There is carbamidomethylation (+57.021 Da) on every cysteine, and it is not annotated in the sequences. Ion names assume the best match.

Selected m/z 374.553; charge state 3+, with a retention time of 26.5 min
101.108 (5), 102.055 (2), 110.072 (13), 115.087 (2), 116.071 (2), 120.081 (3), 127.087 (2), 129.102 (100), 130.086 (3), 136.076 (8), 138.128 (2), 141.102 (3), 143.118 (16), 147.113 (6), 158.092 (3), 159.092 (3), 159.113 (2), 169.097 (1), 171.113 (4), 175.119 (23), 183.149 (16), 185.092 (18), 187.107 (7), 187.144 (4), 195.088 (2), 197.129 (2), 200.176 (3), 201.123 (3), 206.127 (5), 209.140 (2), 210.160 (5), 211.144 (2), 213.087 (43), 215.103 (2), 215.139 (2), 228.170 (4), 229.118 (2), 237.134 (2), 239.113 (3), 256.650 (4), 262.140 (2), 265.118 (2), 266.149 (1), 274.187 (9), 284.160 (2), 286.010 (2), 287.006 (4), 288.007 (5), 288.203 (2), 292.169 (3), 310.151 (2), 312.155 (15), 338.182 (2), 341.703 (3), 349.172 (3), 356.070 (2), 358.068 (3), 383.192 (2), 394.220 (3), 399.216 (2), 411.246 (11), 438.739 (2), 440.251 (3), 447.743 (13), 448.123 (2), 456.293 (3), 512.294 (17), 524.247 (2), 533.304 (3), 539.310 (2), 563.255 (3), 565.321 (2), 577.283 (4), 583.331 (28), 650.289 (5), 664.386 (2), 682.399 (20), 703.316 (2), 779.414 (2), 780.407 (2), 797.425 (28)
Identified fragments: y1 = 175.119, y2 = 274.187, y3 = 411.246, y3 2+ = 206.127, y4 = 512.294, y4 2+ = 256.650, y5 = 583.331, y5 2+ = 292.169, y6 = 682.399, y6 2+ = 341.703, y7 = 797.425, y7 2+ = 399.216, y8 2+ = 447.743, b2 = 228.170, b4 = 440.251, y1-NH3 = 158.092, y3-NH3 = 394.220, y5-H2O = 565.321, y6-H2O = 664.386, y7-H2O = 779.414, y8-H2O 2+ = 438.739, b2-H2O = 210.160, b2-NH3 = 211.144, a1 = 101.108, a2 = 200.176, int(ATH) = 310.151, int(VPD) = 312.155, int(THV) = 338.182, int(PDVA) = 383.192, imm H = 110.072
Sequence: KVPDVATHVR, 0.99
Modifications: none | Theoretical neutral mass: 1120.6353 Da | Share of listed intensity explained: 42% | Backbone bonds with an ion: 8 of 9 | Protein: CO2 hydration protein (chpX, Q8VPV3) | Protein's organism: Synechococcus elongatus | Observed mass: 1120.637 Da | Residues the ladder does not order: K1-V2

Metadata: Organism of origin: Synechococcus elongatus PCC 7942 = FACHB-805. The sample: strain: PCC 7942; material: isolated thylakoid membranes; genotype: wild type; medium: BG11; treatment: growth light (40 µmol photons m-2 s-1); time: 14 days. enzyme=trypsin. Spectra were acquired on Q Exactive.